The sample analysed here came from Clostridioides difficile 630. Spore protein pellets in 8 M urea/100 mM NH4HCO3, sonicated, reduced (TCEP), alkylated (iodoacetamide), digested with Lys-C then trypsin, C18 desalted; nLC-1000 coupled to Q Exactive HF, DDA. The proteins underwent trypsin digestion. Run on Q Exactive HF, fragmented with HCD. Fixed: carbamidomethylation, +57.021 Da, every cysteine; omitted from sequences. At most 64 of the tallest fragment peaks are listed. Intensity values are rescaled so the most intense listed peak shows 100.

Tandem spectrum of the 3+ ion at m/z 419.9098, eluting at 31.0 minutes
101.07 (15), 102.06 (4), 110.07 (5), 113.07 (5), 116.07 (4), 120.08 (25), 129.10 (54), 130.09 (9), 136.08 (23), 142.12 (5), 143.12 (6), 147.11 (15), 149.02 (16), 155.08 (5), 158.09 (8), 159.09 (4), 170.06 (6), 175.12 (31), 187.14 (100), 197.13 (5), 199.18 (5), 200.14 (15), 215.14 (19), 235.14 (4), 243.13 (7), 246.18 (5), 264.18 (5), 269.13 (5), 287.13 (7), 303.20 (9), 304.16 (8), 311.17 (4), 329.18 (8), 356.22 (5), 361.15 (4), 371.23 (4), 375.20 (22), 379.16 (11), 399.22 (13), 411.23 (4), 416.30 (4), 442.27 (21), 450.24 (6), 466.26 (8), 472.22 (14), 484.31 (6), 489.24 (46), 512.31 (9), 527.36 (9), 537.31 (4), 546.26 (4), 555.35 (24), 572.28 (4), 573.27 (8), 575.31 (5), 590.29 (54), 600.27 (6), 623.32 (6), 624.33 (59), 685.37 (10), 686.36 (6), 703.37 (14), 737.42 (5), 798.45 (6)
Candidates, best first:
* AKEIILTNAER | near certain
Chemical formula: C54H96N16O18
Monoisotopic mass: 1256.7089 Da
Precursor mass error: -1.0 ppm
Protein match: Ribonuclease Y (rny, Q18BJ3)
Protein positions: 148-158
Organism: Clostridioides difficile
Neutral mass: 1256.708 Da
Ions assigned:
101.07 15 unassigned
102.06 4 Imm-E
110.07 5 unassigned
113.07 5 unassigned
116.07 4 unassigned
120.08 25 unassigned
129.10 54 unassigned
130.09 9 unassigned
136.08 23 unassigned
142.12 5 unassigned
143.12 6 unassigned
147.11 15 unassigned
149.02 16 unassigned
155.08 5 unassigned
158.09 8 y1-NH3+
159.09 4 unassigned
170.06 6 unassigned
175.12 31 y1+
187.14 100 unassigned
197.13 5 unassigned
199.18 5 unassigned
200.14 15 b2+
215.14 19 unassigned
235.14 4 unassigned
243.13 7 unassigned
246.18 5 unassigned
264.18 5 unassigned
269.13 5 unassigned
287.13 7 y2-NH3+
303.20 9 unassigned
304.16 8 y2+
311.17 4 b3-H2O+
329.18 8 b3+
356.22 5 int. EII
361.15 4 unassigned
371.23 4 int. KEI
375.20 22 y3+
379.16 11 unassigned
399.22 13 unassigned
411.23 4 unassigned
416.30 4 unassigned
442.27 21 b4+
450.24 6 unassigned
466.26 8 unassigned
472.22 14 y4-NH3+
484.31 6 int. KEII
489.24 46 y4+
512.31 9 unassigned
527.36 9 a5+
537.31 4 unassigned
546.26 4 unassigned
555.35 24 b5+
572.28 4 y5-H2O+
573.27 8 y5-NH3+
575.31 5 unassigned
590.29 54 y5+
600.27 6 unassigned
623.32 6 unassigned
624.33 59 unassigned
685.37 10 y6-H2O+
686.36 6 unassigned
703.37 14 y6+
737.42 5 unassigned
798.45 6 y7-H2O+
Probably mixed in: TLSAYGVK/2 at m/z 419.74, with 147.11 is y1+; 215.14 is b2+; 246.18 is y2+; 303.20 is y3+; 466.26 is y4+; 624.33 is y6+; 737.42 is y7+